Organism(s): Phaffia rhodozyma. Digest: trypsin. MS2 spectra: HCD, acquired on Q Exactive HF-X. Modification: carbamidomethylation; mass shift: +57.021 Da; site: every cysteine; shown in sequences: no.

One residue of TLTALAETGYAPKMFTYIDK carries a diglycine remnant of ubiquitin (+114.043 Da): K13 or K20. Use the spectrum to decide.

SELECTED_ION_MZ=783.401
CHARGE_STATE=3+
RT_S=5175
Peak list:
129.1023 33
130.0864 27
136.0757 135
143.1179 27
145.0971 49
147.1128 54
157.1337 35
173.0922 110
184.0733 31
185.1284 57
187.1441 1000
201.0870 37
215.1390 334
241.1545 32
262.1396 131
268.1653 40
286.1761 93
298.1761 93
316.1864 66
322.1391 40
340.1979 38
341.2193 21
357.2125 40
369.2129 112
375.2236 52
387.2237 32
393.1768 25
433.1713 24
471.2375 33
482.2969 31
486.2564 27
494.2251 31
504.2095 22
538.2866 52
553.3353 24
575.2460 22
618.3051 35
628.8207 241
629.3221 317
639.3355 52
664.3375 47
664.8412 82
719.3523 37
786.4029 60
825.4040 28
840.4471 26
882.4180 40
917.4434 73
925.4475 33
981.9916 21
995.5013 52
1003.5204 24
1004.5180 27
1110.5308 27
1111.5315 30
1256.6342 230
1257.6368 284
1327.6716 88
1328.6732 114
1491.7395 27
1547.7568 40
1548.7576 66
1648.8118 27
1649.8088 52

Modification at K13 explains y2 at 262.1396, y6 at 786.4029 and y7 at 917.4434; modification at K20 does not. With the modification at K13, the peptide reads TLTALAETGYAPK(gg)MFTYIDK.

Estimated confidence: very high, 99%
Ions assigned: 187.1441 (a2), 215.1390 (b2), 629.3221 (y9²⁺ iso1), 1257.6368 (y9 iso1), 628.8207 (y9²⁺), 1256.6342 (y9), 136.0757 (imm. Y), 262.1396 (y2), 1328.6732 (y10 iso1), 369.2129 (b4-H2O), 173.0922 (internal TA), 298.1761 (b3-H2O), 286.1761 (internal LTA), 1327.6716 (y10), 917.4434 (y7), 1548.7576 (y12 iso1), 316.1864 (b3), 786.4029 (y6), 185.1284 (internal AL), 147.1128 (y1), 375.2236 (y3), 639.3355 (y5), 1649.8088 (y13 iso1), 538.2866 (y4), 145.0971 (internal TA-CO), 664.3375 (y10²⁺), 357.2125 (y3-H2O), 268.1653 (internal LTA-H2O), 1547.7568 (y12), 322.1391 (internal TGY), 882.4180 (internal PK(gg)MFTY), 340.1979 (internal PK(gg)), 719.3523 (internal PK(gg)MFT), 201.0870 (internal AE), 618.3051 (internal PK(gg)MF), 157.1337 (internal AL-CO), 129.1023 (y1-H2O), 471.2375 (internal PK(gg)M), 387.2237 (b4), 482.2969 (b5-H2O), 1648.8118 (y13), 130.0864 (y1-NH3), 840.4471 (b9-H2O), 393.1768 (internal TGYA), 553.3353 (b6-H2O)